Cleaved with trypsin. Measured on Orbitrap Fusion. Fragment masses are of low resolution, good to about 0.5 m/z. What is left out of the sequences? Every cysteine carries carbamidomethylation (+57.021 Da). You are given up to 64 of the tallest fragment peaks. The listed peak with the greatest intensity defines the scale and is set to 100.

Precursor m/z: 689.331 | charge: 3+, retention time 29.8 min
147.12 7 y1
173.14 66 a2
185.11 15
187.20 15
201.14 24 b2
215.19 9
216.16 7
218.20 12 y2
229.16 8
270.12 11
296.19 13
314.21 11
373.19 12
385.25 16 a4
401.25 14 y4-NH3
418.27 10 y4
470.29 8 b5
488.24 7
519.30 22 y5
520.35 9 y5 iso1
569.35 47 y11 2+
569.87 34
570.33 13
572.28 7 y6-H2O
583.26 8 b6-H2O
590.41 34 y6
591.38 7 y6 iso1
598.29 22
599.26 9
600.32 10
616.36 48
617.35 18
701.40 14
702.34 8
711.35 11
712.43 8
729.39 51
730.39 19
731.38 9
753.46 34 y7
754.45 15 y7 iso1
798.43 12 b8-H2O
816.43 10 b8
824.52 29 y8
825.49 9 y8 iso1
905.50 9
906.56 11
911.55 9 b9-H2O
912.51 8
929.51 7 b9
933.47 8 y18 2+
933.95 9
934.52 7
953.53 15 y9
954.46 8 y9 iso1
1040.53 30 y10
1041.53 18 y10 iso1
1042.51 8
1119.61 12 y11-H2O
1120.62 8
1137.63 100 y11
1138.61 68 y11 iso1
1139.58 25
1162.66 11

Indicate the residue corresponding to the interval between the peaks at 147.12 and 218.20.
A residue mass of 71.04, that of alanine (A), matches the observed gap of 71.08.

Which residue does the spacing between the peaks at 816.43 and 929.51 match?
A difference of 113.08 is observed; it matches leucine or isoleucine (L/I), residue mass 113.08.

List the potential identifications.
#1 SIPDGMSQIPSEAYATAEAK: 99%